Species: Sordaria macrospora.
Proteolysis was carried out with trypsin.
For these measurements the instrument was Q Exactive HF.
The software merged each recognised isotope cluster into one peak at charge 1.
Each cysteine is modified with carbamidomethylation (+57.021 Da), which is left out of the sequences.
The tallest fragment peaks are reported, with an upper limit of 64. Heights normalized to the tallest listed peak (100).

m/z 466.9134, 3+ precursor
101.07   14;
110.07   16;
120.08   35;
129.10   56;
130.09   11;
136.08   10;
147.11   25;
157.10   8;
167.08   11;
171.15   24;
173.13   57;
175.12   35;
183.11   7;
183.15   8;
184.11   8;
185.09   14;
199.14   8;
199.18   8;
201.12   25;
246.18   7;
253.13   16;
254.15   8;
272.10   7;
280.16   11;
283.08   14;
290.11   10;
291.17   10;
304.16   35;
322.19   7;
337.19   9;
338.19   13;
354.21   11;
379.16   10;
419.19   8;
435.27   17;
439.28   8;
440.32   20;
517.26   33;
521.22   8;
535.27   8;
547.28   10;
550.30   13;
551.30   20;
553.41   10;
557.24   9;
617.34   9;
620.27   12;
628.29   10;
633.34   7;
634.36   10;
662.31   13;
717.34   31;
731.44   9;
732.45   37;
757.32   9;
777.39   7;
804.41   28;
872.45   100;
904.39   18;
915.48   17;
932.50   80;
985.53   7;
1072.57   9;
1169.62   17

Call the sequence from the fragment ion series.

At charge 3+, a precursor m/z of 466.9134 gives a neutral mass of 1397.718 Da.

Beginning at water plus a proton (19.018), read the y ions from the C-terminus:
y1 175.12: +156.10 = R
y2 304.16: +129.04 = E
y3 419.19: +115.03 = D
y4 547.28: +128.09 = K
y5 662.31: +115.03 = D
y7 872.45: +210.14 = a gap that fits L/I + P (order open)
y8 985.53: +113.08 = L/I
y9 1072.57: +87.04 = S
y10 1169.62: +97.05 = P
The gap from the last y ion to the whole peptide (MH+) is 229.11, which corresponds to a gap that fits Q + T (order open)

So far the sequence reads {229.11}PSL{210.14}DKDER, with masses in place of the unread parts. Read L as L or I.

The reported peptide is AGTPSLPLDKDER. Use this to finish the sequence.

Gap 229.11 -> AGT (229.106)
Gap 210.14 -> PL (210.137)
The peptide's calculated mass is 1397.715 Da.

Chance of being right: 0.99
Fragment annotation:
m/z 101.07: a2
m/z 175.12: y1
m/z 304.16: y2
m/z 419.19: y3
m/z 547.28: y4
m/z 662.31: y5
m/z 872.45: y7
m/z 985.53: y8
m/z 1072.57: y9
m/z 1169.62: y10